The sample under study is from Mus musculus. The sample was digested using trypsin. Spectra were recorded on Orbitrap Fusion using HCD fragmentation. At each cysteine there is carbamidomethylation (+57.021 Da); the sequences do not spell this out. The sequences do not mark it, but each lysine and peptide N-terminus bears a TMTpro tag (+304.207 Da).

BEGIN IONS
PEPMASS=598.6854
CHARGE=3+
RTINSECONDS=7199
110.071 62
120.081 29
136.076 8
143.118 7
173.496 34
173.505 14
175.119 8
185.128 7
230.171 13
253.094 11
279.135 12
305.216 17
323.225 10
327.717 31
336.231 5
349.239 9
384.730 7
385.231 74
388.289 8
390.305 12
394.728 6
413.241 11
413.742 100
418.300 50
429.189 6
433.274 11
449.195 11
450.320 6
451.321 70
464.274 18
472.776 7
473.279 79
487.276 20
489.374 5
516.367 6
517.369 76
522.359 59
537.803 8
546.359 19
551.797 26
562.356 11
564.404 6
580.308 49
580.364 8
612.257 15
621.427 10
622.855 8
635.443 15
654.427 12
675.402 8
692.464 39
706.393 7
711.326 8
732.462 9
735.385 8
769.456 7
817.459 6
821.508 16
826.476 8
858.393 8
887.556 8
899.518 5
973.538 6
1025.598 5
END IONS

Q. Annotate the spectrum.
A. 451.321 y1; 522.359 y2; 635.443 y3; 692.464 y4; 821.508 y5; 1025.598 y7; 418.300 b1; 517.369 b2; 654.427 b3; 327.717 b3^2; 769.456 b4; 385.231 b4^2; 826.476 b5; 413.742 b5^2; 973.538 b6; 487.276 b6^2; 551.797 b7^2; 580.308 b8^2; 390.305 a1; 489.374 a2; 185.128 internal LA; 253.094 internal HD; 110.071 immonium H; 120.081 immonium F; 305.216 intact tag

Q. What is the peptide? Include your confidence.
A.
1. IVHDGFEGLAK (confidence 99%)

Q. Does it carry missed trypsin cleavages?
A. No missed sites.